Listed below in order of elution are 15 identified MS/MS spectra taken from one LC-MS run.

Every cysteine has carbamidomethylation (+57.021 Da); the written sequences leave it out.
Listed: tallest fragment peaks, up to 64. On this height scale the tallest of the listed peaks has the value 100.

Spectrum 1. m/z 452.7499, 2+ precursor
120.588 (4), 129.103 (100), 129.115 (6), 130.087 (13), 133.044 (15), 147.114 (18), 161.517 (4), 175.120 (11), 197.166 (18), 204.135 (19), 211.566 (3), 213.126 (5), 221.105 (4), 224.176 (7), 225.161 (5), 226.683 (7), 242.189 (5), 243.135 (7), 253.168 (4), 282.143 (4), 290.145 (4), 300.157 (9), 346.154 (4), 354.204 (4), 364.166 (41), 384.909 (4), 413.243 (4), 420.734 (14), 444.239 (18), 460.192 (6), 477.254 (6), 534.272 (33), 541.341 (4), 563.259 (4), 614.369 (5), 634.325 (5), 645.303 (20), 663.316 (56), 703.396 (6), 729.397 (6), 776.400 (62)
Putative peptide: KLEGLCGK, near certain
Formula: C38H69N11O12S | Matched intensity: 80% | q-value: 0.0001
Peak identities: y1-H2O (129.103), y7 (776.400), y6 (663.316), y3 (364.166), y5 (534.272), y6-H2O (645.303), y2 (204.135), parent-NH3++ (444.239), y1 (147.114), imm(C(cam)) (133.044), y1-NH3 (130.087), internal LEG (300.157), b2-H2O (224.176), internal LE (243.135), y4 (477.254), internal EGLC (460.192), b2 (242.189), b2-NH3 (225.161), b5 (541.341), y3-H2O (346.154), internal LEGL (413.243), b3-NH3 (354.204)

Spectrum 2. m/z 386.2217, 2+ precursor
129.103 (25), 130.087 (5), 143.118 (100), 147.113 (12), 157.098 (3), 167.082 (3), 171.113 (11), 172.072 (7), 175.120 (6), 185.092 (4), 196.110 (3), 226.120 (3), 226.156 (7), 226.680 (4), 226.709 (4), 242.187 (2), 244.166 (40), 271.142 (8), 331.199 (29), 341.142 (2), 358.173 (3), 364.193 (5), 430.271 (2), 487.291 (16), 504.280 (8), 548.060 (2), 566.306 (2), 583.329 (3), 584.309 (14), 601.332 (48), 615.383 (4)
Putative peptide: GINGVSPK, near certain
Formula: C33H58N10O11 | Matched intensity: 87% | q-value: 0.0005
Peak identities: a2 (143.118), y6 (601.332), y2 (244.166), y3 (331.199), y1-H2O (129.103), y5 (487.291), y6-NH3 (584.309), y1 (147.113), b2 (171.113), internal NGV (271.142), internal NG (172.072), y2-H2O (226.156), y1-NH3 (130.087), internal SP (185.092), internal GV (157.098), internal NGVS (358.173), internal SP-H2O (167.082), y4 (430.271)

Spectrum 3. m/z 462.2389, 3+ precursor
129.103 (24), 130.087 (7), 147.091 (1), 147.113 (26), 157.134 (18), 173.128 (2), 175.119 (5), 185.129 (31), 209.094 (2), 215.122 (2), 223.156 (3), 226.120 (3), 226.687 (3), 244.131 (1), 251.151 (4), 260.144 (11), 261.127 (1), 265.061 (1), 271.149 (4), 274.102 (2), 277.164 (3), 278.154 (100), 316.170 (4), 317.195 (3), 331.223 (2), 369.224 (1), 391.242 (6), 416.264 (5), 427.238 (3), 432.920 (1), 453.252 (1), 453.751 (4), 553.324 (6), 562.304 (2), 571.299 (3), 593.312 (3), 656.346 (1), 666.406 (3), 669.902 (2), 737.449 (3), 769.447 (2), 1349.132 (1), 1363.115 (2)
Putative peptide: DKSGEMALHVAAR, very likely
Formula: C57H97N19O19S | Matched intensity: 12% | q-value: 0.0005
Peak identities: y5 (553.324), y1 (175.119), y4 (416.264), y7 (737.449), y5++ (277.164), y6 (666.406), y3 (317.195), b2-H2O (226.120), y11++ (571.299), b2 (244.131), y7++ (369.224)

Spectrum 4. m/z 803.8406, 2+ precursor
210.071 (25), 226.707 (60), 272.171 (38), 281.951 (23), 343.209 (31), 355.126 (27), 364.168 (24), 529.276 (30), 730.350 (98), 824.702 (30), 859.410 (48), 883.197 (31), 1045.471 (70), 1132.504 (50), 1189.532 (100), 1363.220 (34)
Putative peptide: GSSGEGSWENSGEAPR, very likely
Formula: C64H95N21O28 | Matched intensity: 58% | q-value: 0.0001
Peak identities: y11 (1189.532), y7 (730.350), y9 (1045.471), y10 (1132.504), y2 (272.171), y3 (343.209), y5 (529.276)

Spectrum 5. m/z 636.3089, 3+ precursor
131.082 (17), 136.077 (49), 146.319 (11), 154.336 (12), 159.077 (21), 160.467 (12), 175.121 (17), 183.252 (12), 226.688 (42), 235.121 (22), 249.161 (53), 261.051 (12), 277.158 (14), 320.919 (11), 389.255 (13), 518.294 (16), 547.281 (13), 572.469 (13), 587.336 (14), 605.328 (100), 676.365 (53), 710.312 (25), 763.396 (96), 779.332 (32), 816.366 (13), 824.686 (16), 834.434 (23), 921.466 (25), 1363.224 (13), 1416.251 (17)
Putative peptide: YIPHSSATESASASETLR, near certain
Formula: C80H127N23O31 | Matched intensity: 66% | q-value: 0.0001
Peak identities: y5 (605.328), y7 (763.396), a2 (249.161), y6 (676.365), imm(Y) (136.077), y9 (921.466), y8 (834.434), internal PH (235.121), internal SA (159.077), internal SA-CO (131.082), y1 (175.121), y4 (518.294), b2 (277.158), y3 (389.255)

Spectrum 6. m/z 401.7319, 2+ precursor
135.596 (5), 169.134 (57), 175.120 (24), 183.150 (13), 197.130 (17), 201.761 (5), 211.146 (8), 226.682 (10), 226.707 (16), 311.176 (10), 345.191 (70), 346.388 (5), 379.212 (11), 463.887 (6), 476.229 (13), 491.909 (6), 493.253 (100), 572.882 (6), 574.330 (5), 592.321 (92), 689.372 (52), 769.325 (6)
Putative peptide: LPVNGFR, near certain
Formula: C37H59N11O9 | Matched intensity: 85% | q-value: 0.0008
Peak identities: y4 (493.253), y5 (592.321), y6++ (345.191), internal PV-CO (169.134), y6 (689.372), y1 (175.120), internal PV (197.130), y4-NH3 (476.229), a2 (183.150), y3 (379.212), b2 (211.146)

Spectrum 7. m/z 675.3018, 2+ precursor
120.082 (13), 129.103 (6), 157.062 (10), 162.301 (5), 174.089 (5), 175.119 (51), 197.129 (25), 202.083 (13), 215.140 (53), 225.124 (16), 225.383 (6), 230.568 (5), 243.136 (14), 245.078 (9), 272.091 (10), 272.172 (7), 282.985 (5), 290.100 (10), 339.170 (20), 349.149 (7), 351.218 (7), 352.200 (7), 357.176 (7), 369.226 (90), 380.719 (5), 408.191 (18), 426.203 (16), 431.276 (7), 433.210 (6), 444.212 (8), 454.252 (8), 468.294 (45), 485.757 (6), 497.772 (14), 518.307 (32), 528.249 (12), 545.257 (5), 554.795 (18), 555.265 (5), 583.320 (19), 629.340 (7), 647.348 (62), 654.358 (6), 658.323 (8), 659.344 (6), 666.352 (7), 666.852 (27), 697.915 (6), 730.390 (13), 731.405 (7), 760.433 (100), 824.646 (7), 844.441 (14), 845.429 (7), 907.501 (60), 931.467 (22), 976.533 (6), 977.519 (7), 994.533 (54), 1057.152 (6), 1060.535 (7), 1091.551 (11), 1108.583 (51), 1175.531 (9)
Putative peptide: SSDESNFDVPPR, near certain
Formula: C56H84N16O23 | Matched intensity: 29% | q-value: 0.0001
Peak identities: y3 (369.226), y1 (175.119), y4 (468.294), y8 (931.467), y5 (583.320), y7 (844.441), imm(F) (120.082), y6 (730.390), b3 (290.100), b2-H2O (157.062), b3-H2O (272.091), y10 (1175.531), y3-NH3 (352.200), y2 (272.172), internal SNF (349.149)

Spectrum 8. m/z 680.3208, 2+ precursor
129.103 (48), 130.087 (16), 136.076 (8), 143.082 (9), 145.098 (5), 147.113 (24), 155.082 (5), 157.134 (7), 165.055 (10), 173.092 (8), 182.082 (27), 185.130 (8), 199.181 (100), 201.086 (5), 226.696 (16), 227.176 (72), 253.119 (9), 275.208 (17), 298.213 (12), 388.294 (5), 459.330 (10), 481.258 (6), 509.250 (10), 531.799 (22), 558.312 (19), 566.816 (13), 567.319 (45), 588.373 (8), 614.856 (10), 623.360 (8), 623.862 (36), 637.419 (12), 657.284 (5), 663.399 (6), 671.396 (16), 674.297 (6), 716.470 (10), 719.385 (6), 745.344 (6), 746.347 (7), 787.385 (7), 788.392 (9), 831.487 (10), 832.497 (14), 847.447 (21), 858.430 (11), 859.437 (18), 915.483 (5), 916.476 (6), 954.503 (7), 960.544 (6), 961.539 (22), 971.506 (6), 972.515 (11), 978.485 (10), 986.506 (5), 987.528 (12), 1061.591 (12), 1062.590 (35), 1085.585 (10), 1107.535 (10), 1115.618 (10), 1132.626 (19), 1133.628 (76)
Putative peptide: AAASAHPLQMEAY, very likely
Formula: C59H90N16O19S | Matched intensity: 11% | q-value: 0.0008
Peak identities: y1 (182.082), b9 (847.447), b6 (509.250), b11 (1107.535), b10 (978.485), y2 (253.119), b2 (143.082), imm(Y) (136.076), b8 (719.385)

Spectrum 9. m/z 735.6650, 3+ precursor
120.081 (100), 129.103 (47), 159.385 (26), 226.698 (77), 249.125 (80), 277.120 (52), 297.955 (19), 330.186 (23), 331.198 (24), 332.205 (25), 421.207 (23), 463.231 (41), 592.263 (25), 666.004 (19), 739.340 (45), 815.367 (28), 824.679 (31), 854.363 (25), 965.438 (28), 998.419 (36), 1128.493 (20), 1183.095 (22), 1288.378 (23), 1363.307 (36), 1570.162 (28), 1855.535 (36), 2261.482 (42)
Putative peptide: FEADLKDKMEGSDFESSGGR, very likely
Formula: C92H141N25O36S | Matched intensity: 44% | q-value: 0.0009
Peak identities: imm(F) (120.081), a2 (249.125), b2 (277.120), y7 (739.340), y5 (463.231), y10 (998.419), y15++ (815.367), y6 (592.263), y8 (854.363)

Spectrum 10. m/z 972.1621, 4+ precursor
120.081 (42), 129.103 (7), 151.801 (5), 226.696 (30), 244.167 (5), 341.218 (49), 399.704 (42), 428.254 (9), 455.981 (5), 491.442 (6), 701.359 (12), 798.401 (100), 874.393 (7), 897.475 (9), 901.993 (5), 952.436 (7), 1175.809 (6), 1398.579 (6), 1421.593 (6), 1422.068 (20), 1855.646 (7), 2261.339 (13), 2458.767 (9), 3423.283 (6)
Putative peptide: TKFTMDLDSDEDFSDFDEKTDDEDFVPSDASPPK, very likely
Formula: C167H241N37O68S | Matched intensity: 72% | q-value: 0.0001
Peak identities: y8 (798.401), y3 (341.218), y8++ (399.704), imm(F) (120.081), y7 (701.359), y4 (428.254), y9 (897.475), y1-H2O (129.103), y16++ (874.393), b8 (952.436), b12 (1398.579), y2 (244.167)

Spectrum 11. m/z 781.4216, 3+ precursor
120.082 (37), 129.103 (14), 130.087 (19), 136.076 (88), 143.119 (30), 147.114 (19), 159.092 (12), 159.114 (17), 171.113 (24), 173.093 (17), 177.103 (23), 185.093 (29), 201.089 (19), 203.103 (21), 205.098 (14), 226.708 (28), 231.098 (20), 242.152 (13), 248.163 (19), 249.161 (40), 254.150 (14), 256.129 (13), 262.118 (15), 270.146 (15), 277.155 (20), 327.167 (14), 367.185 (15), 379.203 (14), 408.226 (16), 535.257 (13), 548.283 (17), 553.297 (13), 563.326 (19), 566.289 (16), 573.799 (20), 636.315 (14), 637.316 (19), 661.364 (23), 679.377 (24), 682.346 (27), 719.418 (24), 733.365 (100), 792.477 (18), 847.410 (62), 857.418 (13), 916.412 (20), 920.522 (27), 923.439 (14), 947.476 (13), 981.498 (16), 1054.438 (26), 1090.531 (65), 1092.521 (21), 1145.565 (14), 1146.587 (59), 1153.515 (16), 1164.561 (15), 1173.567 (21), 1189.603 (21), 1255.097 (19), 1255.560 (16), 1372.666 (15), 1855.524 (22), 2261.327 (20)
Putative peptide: YLPPNVASLIQPSDQGVIATMK, very likely
Formula: C105H172N26O32S | Matched intensity: 24% | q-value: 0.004
Peak identities: imm(Y) (136.076), y11 (1146.587), a2 (249.161), y7 (719.418), y11++ (573.799), b2 (277.155), y1 (147.114), y1-NH3 (130.087), y5 (563.326), internal PPNV (408.226), y1-H2O (129.103), y3 (379.203)

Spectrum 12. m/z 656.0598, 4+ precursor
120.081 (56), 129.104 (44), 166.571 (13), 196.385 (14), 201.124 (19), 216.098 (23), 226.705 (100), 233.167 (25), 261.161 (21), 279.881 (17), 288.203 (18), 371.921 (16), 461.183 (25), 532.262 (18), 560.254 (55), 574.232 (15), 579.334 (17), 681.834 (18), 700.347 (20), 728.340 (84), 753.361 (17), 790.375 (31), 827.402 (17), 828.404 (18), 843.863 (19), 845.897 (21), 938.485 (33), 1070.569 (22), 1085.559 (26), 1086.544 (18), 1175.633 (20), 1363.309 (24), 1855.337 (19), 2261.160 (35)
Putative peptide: KGDCVPAVSQSMFEFLMDRFEK, very likely
Formula: C115H177N29O35S3 | Matched intensity: 50% | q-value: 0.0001
Peak identities: b7 (728.340), imm(F) (120.081), b5 (560.254), y1-H2O (129.104), y7 (938.485), y12++ (790.375), y8 (1085.559), b4 (461.183), y13-NH3++ (845.897), a7 (700.347), a5 (532.262), b8 iso1 (828.404), y4 (579.334), b8 (827.402)

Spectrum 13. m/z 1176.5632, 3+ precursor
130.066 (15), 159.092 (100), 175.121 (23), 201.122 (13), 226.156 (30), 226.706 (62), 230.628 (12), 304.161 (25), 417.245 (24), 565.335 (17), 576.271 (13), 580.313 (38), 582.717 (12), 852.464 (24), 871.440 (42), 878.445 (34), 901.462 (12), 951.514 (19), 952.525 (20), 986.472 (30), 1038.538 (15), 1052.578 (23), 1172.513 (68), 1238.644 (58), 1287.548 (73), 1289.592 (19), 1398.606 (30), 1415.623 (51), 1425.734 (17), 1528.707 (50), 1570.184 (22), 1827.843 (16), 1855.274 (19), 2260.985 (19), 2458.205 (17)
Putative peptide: VTGEPKPEITWWFEGEILQDGEDYQYIER, near certain
Formula: C162H231N37O52 | Matched intensity: 71% | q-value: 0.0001
Peak identities: imm(W) (159.092), y10 (1287.548), y9 (1172.513), b11 (1238.644), y11 (1415.623), y12 (1528.707), y6 (871.440), y4 (580.313), y11-NH3 (1398.606), internal PK (226.156), y7 (986.472), y2 (304.161), y3 (417.245), y1 (175.121), b10 (1052.578), b9 iso1 (952.525), b9 (951.514), internal PKPEI (565.335), y15 (1827.843), b2 (201.122)

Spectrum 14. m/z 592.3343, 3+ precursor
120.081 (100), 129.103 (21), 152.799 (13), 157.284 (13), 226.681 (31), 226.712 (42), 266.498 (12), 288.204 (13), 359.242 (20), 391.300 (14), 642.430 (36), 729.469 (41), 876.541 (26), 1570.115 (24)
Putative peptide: ILNGEMQIFSGLIALR, very likely
Formula: C80H135N21O22S | Matched intensity: 58% | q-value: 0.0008
Peak identities: imm(F) (120.081), y7 (729.469), y6 (642.430), y8 (876.541), y3 (359.242), y2 (288.204)

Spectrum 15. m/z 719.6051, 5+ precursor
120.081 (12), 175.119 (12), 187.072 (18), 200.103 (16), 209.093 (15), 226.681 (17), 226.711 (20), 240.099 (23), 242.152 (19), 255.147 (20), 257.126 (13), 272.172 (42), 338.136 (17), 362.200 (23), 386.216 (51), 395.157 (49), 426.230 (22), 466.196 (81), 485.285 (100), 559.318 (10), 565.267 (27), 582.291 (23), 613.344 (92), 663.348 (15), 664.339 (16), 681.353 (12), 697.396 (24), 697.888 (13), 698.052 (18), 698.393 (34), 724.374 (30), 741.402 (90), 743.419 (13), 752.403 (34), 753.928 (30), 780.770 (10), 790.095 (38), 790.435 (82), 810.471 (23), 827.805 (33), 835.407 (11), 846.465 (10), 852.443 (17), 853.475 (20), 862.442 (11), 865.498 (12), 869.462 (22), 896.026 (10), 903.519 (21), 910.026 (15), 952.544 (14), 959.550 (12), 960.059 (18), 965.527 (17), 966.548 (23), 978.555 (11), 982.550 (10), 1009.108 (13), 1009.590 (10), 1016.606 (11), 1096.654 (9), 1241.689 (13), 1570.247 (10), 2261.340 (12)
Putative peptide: QPEGAVVAQLFEVIHLALGHYLLILQQQVNPR, very likely
Formula: C166H265N45O44 | Matched intensity: 57% | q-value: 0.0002
Peak identities: y4 (485.285), y5 (613.344), y6 (741.402), b5-NH3 (466.196), y3 (386.216), b4-NH3 (395.157), y2 (272.172), b8 (752.403), y6-NH3 (724.374), b6-NH3 (565.267), b6 (582.291), y7 (869.462), y2-NH3 (255.147), internal QL (242.152), internal EG (187.072), y7-NH3 (852.443), b3-NH3 (338.136), y8-NH3 (965.527), b7-NH3 (664.339), internal AQ (200.103), b2-NH3 (209.093), b7-H2O (663.348), internal QQ (257.126), b23-NH3++ (1241.689), b7 (681.353), y1 (175.119), imm(F) (120.081), b9-H2O (862.442), y8 (982.550)

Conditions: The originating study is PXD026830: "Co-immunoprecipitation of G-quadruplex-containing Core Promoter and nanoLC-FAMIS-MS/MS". This one is from Homo sapiens. The study asks how G-quadruplex structures in core promoter DNA influence transcription by identifying nuclear proteins that bind a biotin-labeled G4-forming core promoter DNA. Pull-downs with HEK293T nuclear extract were done with or without the G4-stabilizing ligand TMPyP4 (20 µM). Conditions of this sample: strain: HEK293T; material: nuclear extract; extract: pull-down with biotinylated G4-containing core promoter DNA; treatment: vehicle (DMSO). Digestion of the proteins employed trypsin. Setup: Orbitrap Exploris 480, HCD.